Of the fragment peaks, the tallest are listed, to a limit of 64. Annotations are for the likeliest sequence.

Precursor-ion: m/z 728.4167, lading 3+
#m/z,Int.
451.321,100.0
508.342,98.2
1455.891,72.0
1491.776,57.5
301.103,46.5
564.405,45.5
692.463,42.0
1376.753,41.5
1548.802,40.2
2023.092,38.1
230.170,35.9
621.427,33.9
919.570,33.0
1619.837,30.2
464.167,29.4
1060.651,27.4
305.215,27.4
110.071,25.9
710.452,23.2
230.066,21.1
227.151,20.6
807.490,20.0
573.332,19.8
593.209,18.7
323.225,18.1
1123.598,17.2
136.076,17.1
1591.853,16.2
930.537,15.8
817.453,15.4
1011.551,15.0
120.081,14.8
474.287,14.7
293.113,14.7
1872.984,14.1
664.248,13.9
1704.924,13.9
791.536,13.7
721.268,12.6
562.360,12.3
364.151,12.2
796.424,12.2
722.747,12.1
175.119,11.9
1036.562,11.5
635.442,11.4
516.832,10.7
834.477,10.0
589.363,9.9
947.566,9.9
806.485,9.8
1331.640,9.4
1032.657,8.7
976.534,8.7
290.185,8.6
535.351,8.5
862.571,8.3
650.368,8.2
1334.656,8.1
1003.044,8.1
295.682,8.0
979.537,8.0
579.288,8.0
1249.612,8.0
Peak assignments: 120.08: imm. F; 295.68: b2++; 305.22: tag ion; 451.32: y1; 474.29: b5++; 562.36: a2; 564.41: y2; 573.33: b2-NH3; 635.44: y3; 692.46: y4; 722.75: precursor-NH3+++; 806.49: a4; 807.49: y5; 817.45: b4-NH3; 834.48: b4; 919.57: a5; 930.54: b5-NH3; 947.57: b5; 979.54: y7; 1032.66: a6; 1036.56: y8; 1060.65: b6; 1123.60: y9; 1376.75: b10; 1491.78: b11; 1548.80: b12; 1619.84: b13; 1704.92: y14-H2O
Best hit: (+304.21)-REPFLLSGGDDGALK(+304.21) 0.99
Mods: a TMTpro tag on the N-terminus and a TMTpro tag on K15 | Formula: C85[13C]14H161N21[15N]4O29 | Monoisotopic mass: 2182.2243 Da | Intensity explained: 48% | Bonds covered: 11 of 14 | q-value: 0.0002 | Residues the ladder does not order: R1-E2, P3-F4, G9-D10

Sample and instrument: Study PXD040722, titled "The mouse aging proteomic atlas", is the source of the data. The sample material stems from Mus musculus. Experimental condition: strain: C57BL/6J; genotype: wild type; mixed in run: ages 6, 15, 24 and 30 months. The peptides result from digestion with trypsin. Measurements were performed with Orbitrap Fusion Lumos as the instrument.